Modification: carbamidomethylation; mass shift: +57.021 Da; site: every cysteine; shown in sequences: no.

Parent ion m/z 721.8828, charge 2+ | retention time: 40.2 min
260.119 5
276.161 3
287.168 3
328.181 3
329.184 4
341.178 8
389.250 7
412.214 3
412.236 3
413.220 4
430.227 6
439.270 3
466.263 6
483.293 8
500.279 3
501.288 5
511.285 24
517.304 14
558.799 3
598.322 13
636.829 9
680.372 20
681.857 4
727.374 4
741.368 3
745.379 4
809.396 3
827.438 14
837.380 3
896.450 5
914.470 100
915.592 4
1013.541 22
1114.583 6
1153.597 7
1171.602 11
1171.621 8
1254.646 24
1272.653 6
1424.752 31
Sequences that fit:
1. GLTGTVSFYQITR (99%)
Molecular formula: C65H103N17O20 | Cleavages seen: 10 of 12 | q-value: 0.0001 | Source protein: Ferrichrome-iron receptor (CCNA_01856, A0A0H3C999) | Location: 553-565 | Protein's organism: Caulobacter vibrioides | Order not fixed by the main ion series: G1-L2, T12-R13
Marked peaks:
260.119 5 ?
276.161 3 y2
287.168 3 ?
328.181 3 ?
329.184 4 b4
341.178 8 ?
389.250 7 y3
412.214 3 b5-H2O
412.236 3 ?
413.220 4 ?
430.227 6 b5
439.270 3 ?
466.263 6 ?
483.293 8 ?
500.279 3 y4-NH3
501.288 5 ?
511.285 24 b6-H2O
517.304 14 y4
558.799 3 ?
598.322 13 b7-H2O
636.829 9 y11++
680.372 20 y5
681.857 4 ?
727.374 4 ?
741.368 3 ?
745.379 4 b8-H2O
809.396 3 ?
827.438 14 y6
837.380 3 ?
896.450 5 y7-H2O
914.470 100 y7
915.592 4 ?
1013.541 22 y8
1114.583 6 y9
1153.597 7 y10-H2O
1171.602 11 y10
1171.621 8 ?
1254.646 24 y11-H2O
1272.653 6 y11
1424.752 31 ?

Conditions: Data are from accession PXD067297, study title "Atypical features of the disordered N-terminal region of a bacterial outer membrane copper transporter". Taxonomy: Caulobacter vibrioides NA1000. The sample: strain: NA1000; medium: PYE. Proteolysis: trypsin. Instrument used: timsTOF Pro.